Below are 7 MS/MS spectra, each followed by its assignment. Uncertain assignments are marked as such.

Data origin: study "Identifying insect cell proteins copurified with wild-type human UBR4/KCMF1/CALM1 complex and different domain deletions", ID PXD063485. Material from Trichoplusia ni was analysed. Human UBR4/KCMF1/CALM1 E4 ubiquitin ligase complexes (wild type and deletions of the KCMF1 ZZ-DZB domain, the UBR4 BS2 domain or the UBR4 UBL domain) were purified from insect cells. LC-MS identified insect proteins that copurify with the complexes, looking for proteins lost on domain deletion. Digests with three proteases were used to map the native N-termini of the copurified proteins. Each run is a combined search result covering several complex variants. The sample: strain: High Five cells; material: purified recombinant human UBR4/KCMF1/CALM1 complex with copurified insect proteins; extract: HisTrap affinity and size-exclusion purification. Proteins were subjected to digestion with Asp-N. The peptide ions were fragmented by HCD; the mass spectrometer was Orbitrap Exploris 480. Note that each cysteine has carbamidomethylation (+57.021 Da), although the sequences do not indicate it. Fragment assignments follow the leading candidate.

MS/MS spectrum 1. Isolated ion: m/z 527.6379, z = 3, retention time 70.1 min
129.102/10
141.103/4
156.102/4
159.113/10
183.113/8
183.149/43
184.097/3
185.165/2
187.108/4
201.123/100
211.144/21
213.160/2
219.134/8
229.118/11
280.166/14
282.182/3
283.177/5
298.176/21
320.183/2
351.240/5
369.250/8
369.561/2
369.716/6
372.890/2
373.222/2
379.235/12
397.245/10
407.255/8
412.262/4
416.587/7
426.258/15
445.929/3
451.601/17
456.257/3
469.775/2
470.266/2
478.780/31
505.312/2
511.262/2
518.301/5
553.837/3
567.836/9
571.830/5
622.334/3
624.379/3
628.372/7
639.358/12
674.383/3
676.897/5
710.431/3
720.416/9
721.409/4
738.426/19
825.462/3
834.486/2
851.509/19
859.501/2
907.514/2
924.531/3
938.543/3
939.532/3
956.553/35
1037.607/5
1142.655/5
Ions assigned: 219.134 [y2]; 674.383 [y6]; 859.501 [y8]; 956.553 [y9]; 478.780 [y9(2+)]; 1142.655 [y11]; 571.830 [y11(2+)]; 628.372 [y12(2+)]; 676.897 [y13(2+)]; 451.601 [y13(3+)]; 229.118 [b2]; 738.426 [b14(2+)]; 938.543 [y9-18]; 939.532 [y9-17]; 469.775 [y9-18(2+)]; 470.266 [y9-17(2+)]; 1037.607 [y10-18]; 201.123 [a2]; 298.176 [a3]; 159.113 [internal SV-28]; 183.149 [internal LP-28]; 185.165 [internal VL-28]; 187.108 [internal SV]; 211.144 [internal LP]; 213.160 [internal VL]; 283.177 [internal PGK]; 397.245 [internal PLSV]; 456.257 [internal NNKV]; 511.262 [internal PGKNN]; 639.358 [internal PGKNNK]
ID: DLPLSVPGKNNKVLS [99%]
Species: Trichoplusia ni; Residues whose order the peaks leave open: D1-L2, S5-V6, G8-K9, N10-V13

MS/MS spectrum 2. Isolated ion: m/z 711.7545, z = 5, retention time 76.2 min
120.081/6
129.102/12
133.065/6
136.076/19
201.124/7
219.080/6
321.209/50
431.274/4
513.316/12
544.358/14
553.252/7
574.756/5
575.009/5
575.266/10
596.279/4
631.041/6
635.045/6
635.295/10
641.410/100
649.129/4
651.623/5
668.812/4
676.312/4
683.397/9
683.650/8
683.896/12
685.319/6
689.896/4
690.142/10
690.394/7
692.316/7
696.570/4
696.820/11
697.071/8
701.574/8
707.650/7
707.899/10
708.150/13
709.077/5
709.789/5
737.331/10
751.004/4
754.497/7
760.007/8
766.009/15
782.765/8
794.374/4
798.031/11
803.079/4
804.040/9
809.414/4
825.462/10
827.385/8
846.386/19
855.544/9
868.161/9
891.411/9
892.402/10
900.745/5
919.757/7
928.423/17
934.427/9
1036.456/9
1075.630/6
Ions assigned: 431.274 [y3]; 544.358 [y4]; 641.410 [y5]; 321.209 [y5(2+)]; 754.497 [y6]; 855.544 [y7]; 1075.630 [y9]; 685.319 [b11(2+)]; 1036.456 [b17(2+)]; 766.009 [b19(3+)]; 827.385 [b21(3+)]; 846.386 [b22(3+)]; 900.745 [b23(3+)]; 934.427 [b24(3+)]; 129.102 [y1-18]; 676.312 [b11-18(2+)]; 794.374 [b13-18(2+)]; 219.080 [a2]; 708.150 [precursor-18(5+)]; 201.124 [internal SL]; 120.081 [immonium F]; 136.076 [immonium Y]
ID: DMFRKNEEVYGVHSTYDHSLAGYTLPLQRK [90%]
Species: Trichoplusia ni; Residues whose order the peaks leave open: D1-G11, V12-D17, H18-S19, L20-A21, Q28-K30

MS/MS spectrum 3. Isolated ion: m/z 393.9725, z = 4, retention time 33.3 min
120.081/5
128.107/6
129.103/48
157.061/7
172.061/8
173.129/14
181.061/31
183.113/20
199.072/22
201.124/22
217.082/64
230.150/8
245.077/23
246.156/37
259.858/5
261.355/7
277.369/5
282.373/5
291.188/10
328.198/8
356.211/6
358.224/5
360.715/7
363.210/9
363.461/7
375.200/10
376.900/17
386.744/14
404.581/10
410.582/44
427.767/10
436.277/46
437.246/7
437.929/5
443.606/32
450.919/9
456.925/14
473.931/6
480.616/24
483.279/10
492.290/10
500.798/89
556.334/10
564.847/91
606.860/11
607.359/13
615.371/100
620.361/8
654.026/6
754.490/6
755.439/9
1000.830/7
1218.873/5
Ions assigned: 246.156 [y2]; 375.200 [y3]; 386.744 [y6(2+)]; 436.277 [y7(2+)]; 291.188 [y7(3+)]; 500.798 [y8(2+)]; 564.847 [y9(2+)]; 376.900 [y9(3+)]; 615.371 [y10(2+)]; 410.582 [y10(3+)]; 443.606 [y11(3+)]; 245.077 [b2]; 427.767 [y7-17(2+)]; 492.290 [y8-17(2+)]; 556.334 [y9-17(2+)]; 606.860 [y10-17(2+)]; 217.082 [a2]; 173.129 [internal VT-28]; 183.113 [internal VT-18]; 201.124 [internal VT]; 230.150 [internal TK]; 607.359 [y10-17(2+) iso1]
ID: DEVTKEVRIKEAR [99%]
Residues whose order the peaks leave open: D1-E2, R8-K10, A12-R13

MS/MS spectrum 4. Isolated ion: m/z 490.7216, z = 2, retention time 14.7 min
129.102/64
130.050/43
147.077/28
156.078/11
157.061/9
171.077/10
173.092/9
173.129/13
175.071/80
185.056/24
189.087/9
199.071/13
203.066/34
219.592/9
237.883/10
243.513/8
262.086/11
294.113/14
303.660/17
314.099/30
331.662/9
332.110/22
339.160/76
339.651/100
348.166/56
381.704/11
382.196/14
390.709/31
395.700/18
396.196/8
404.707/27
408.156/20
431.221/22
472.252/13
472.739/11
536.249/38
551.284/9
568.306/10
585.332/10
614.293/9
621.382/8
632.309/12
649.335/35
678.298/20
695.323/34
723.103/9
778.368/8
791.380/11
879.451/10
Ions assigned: 147.077 [y1]; 294.113 [y2]; 408.156 [y3]; 536.249 [y4]; 649.335 [y5]; 203.066 [b2]; 332.110 [b3]; 130.050 [y1-17]; 472.252 [y4-64]; 585.332 [y5-64]; 632.309 [y5-17]; 185.056 [b2-18]; 314.099 [b3-18]; 175.071 [a2]
ID: DSELKNM(ox)Q [99%]
Species: Homo sapiens; Residues whose order the peaks leave open: D1-S2

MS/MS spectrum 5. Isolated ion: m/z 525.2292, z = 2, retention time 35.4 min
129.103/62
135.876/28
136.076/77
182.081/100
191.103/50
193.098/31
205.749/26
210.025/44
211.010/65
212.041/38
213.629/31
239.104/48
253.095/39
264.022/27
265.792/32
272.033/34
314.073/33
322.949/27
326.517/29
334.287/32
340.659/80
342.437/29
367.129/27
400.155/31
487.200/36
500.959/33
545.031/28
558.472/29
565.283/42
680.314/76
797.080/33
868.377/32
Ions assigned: 182.081 [y1]; 239.104 [y2]; 253.095 [b2]; 565.283 [b5]; 680.314 [b6]; 340.659 [b6(2+)]; 868.377 [b8]; 136.076 [immonium Y]
ID: DHRGVDMGY [99%]
Species: Trichoplusia ni; Residues whose order the peaks leave open: D1-H2, R3-V5

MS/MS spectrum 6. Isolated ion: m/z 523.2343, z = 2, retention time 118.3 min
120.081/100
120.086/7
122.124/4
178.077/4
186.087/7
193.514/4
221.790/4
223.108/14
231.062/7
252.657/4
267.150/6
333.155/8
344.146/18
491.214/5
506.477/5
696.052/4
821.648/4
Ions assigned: 223.108 [y2]; 231.062 [b2]; 344.146 [b3]; 491.214 [b4]; 186.087 [internal GQ]; 333.155 [internal FGQ]; 120.081 [immonium F]
ID: DDLFGQFFG [99%]
Species: Trichoplusia ni; Residues whose order the peaks leave open: G5-F7, F8-G9

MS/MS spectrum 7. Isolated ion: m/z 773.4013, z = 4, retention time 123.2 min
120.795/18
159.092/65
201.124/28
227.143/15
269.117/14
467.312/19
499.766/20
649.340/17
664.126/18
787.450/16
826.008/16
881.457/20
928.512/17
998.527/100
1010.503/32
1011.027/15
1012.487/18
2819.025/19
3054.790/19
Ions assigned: 998.527 [y9]; 499.766 [y9(2+)]; 649.340 [y11(2+)]; 881.457 [b8]; 1010.503 [b9]; 201.124 [a2]; 159.092 [immonium W]
ID: DLVMTHALEWPSLTAQWLPDVTRPEGK [60%] / other [40%]